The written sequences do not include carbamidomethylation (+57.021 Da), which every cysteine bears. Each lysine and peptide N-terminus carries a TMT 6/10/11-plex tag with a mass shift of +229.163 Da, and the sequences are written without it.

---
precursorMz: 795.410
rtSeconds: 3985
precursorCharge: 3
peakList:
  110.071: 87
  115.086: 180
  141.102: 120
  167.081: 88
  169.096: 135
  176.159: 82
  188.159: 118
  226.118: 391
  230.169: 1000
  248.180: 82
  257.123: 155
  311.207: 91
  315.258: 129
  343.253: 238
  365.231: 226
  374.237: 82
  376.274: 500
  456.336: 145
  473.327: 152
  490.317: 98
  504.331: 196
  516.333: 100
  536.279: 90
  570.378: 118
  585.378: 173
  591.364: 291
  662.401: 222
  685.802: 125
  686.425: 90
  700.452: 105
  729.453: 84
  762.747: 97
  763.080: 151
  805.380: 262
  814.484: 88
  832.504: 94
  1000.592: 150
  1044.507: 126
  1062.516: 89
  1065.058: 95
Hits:
- LLETQEQEIEDGRAS(+79.97)K | 99%
Explained intensity: 44%
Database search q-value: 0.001
Protein: Kinesin-like protein KIF15 (KIF15, Q9NS87)
Explained peaks: {"230.169": "intact tag", "376.274": "y1", "343.253": "b1", "365.231": "y5-H3PO4^2", "585.378": "b3", "763.080": "p-H3PO4^3 iso1", "456.336": "b2", "315.258": "a1", "516.333": "y3-H3PO4", "762.747": "p-H3PO4^3", "686.425": "b4", "814.484": "b5", "729.453": "y5-H3PO4"}

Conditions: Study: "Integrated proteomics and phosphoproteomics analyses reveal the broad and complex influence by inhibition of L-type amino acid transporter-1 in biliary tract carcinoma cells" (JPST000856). The material is from Homo sapiens. Experimental condition: strain: KKU-213; material: biliary tract cancer cells; extract: IMAC phosphopeptide enrichment. The digestion used trypsin. The experiment used Q Exactive as its mass spectrometer.